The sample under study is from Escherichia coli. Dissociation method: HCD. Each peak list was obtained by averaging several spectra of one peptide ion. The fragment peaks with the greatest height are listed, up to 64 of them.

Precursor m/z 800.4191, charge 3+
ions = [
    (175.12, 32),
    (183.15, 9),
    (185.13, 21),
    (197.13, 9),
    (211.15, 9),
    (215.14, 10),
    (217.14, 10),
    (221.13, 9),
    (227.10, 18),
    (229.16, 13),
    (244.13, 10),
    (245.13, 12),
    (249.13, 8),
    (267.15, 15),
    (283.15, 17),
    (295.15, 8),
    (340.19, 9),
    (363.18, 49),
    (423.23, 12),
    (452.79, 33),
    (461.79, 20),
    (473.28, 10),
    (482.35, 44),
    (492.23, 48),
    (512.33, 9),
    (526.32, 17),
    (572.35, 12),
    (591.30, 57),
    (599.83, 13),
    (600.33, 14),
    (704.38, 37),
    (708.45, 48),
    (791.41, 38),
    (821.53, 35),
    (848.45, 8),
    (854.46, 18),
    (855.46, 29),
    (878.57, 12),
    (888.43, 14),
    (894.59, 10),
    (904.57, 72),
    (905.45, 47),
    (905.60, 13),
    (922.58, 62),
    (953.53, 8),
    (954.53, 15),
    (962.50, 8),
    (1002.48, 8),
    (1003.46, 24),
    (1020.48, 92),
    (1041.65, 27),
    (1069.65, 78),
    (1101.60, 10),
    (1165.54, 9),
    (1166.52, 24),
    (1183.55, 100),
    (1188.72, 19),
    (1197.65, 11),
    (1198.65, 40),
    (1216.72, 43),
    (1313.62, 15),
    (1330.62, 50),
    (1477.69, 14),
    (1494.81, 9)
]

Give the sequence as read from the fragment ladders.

Since the precursor at m/z 800.4191 has charge 3+, its neutral mass is 2398.235 Da.

Start at 19.018 (water plus a proton) and follow the y series from the C-terminus:
y1 175.12: +156.10 = R
y3 363.18: +188.06 = a gap that may be G + M, or S + T (this step gives no order)
y4 492.23: +129.05 = E
y5 591.30: +99.07 = V
y6 704.38: +113.08 = L/I
y7 791.41: +87.03 = S
y9 1020.48: +229.07 = a gap that may be D + N (this step gives no order)
y10 1183.55: +163.07 = Y
y11 1330.62: +147.07 = F
y12 1477.69: +147.07 = F
The gap from the last y ion to the whole peptide (MH+) is 921.55, which corresponds to a gap of unknown composition

From a start of one proton (1.007), the b ions read from the N-terminal end:
b 482.35: +481.34 = a gap of unknown composition
b 708.45: +226.10 = a gap that may be E + P (this step gives no order)
b 821.53: +113.08 = L/I
b 922.58: +101.05 = T
b 1069.65: +147.07 = F
b 1216.72: +147.07 = F
b 1494.81: +278.09 = a gap that may be D + Y, or F + M, or M + M(+15.99) (this step gives no order)

Given the precursor mass, the b ion at 1494.81 and the y ion at 1020.48 break bonds that are 115.04 apart: D
Given the precursor mass, the b ion at 1494.81 and the y ion at 791.41 break bonds that are 114.03 apart: N

Result: <gap 481.34><gap 226.10>LTFFYDNSLVE<gap 188.06>R, incomplete where a mass is shown. Each L may be isoleucine.

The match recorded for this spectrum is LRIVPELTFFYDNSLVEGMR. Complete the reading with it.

481.34: LRIV, 481.338 by calculation
226.10: PE, 226.095 by calculation
188.06: GM, 188.062 by calculation
Peptide mass: 2398.236 Da (calculated).

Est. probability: 99%
Peak assignments:
y1: 175.12
int(VP): 197.13
int(LT): 215.14
int(TF-CO): 221.13
int(PE): 227.10
int(TF): 249.13
int(FF-CO): 267.15
int(FF): 295.15
int(PEL): 340.19
y3: 363.18
b8-H2O(2+): 452.79
b8(2+): 461.79
b4: 482.35
y4: 492.23
b9-H2O(2+): 526.32
y5: 591.30
y6: 704.38
b6: 708.45
y7: 791.41
b7: 821.53
b14(2+): 848.45
y8-NH3: 888.43
a8: 894.59
b8-H2O: 904.57
b8: 922.58
b16(2+): 954.53
y9-H2O: 1002.48
y9-NH3: 1003.46
y9: 1020.48
a9: 1041.65
b9: 1069.65
y10-H2O: 1165.54
y10-NH3: 1166.52
y10: 1183.55
a10: 1188.72
b10: 1216.72
y11: 1330.62
y12: 1477.69
b12: 1494.81